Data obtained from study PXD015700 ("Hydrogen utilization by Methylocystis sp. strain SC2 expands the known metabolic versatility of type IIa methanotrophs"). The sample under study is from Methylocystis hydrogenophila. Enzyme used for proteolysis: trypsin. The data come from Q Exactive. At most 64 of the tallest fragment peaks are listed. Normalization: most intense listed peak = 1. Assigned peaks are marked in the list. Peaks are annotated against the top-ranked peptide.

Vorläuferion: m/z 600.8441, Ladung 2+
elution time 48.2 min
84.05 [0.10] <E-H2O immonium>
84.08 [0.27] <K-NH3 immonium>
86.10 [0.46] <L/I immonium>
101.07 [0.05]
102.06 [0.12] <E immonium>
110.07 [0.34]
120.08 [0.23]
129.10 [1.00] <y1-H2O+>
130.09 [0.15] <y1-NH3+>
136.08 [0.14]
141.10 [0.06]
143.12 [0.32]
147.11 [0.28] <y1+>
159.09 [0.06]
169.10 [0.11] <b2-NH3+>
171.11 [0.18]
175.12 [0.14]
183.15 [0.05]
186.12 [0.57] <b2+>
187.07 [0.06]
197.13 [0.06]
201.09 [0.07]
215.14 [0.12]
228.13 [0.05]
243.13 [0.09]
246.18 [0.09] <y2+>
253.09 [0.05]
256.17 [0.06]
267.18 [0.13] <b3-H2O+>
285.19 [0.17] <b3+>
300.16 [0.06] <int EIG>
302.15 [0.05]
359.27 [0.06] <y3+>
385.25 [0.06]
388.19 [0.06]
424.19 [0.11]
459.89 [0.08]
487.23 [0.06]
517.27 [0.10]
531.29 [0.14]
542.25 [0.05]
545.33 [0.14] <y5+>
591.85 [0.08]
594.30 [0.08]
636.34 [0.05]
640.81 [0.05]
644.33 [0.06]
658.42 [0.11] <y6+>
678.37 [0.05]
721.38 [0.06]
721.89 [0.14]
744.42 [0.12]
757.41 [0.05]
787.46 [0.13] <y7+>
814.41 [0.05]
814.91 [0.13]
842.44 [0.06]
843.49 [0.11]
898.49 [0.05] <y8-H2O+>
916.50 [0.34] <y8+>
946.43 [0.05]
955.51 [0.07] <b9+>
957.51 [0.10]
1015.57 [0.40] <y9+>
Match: GKVEEIGELVK
Probability: 99%
PTMs: none; Formula: C53H93N13O18; Calculated monoisotopic mass: 1199.6762 Da; Error: -2.1 ppm; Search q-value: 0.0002; Measured neutral mass: 1199.674 Da; Residues the ladder does not order: G1-K2, G7-E8